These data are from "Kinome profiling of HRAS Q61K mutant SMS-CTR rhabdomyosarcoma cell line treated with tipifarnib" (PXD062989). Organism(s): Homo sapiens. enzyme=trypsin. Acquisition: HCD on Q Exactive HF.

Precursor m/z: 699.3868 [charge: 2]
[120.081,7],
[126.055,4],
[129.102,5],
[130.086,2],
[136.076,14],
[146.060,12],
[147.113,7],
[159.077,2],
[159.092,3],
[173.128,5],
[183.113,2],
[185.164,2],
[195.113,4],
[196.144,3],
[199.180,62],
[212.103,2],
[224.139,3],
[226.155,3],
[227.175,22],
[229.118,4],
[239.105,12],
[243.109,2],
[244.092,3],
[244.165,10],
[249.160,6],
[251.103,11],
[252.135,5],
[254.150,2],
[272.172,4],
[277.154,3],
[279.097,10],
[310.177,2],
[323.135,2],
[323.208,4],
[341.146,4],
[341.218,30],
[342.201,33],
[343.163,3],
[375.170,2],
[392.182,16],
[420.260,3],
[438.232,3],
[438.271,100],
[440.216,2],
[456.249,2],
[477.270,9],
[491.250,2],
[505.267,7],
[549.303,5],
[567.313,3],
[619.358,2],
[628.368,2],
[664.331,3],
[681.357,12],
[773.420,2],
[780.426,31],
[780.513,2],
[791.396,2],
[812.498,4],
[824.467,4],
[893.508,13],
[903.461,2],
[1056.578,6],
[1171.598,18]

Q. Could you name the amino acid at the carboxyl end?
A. Lysine, symbol K.

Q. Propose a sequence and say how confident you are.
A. LLDYIVNEPPPK (almost certain, 99%)

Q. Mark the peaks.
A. y1-H2O at 129.10, y1-NH3 at 130.09, immonium Y at 136.08, y1 at 147.11, PP internal at 195.11, a2 at 199.18, y2-H2O at 226.16, b2 at 227.18, LD internal at 229.12, NE internal at 244.09, y2 at 244.17, YI-CO internal at 249.16, DY-CO internal at 251.10, YI internal at 277.15, DY internal at 279.10, NEP-H2O internal at 323.14, y3-H2O at 323.21, NEP internal at 341.15, y3 at 341.22, b3 at 342.20, VNE internal at 343.16, LDY internal at 392.18, y4-H2O at 420.26, y4 at 438.27, VNEP internal at 440.22, IVNE internal at 456.25, a4 at 477.27, DYIV internal at 491.25, b4 at 505.27, y5-H2O at 549.30, y5 at 567.31, y6-NH3 at 664.33, y6 at 681.36, y7 at 780.43, y8 at 893.51, y9 at 1056.58, y10 at 1171.60

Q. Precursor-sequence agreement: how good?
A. The theoretical m/z is 699.3874, which gives an error of -0.8 ppm.

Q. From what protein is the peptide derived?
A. Dual specificity mitogen-activated protein kinase kinase 1 (MAP2K1, Q02750), residues 313 to 324; the same sequence is also encoded elsewhere (other genes: 1).

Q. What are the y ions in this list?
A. y1, y2, y3, y4, y5, y6, y7, y8, y9 and y10.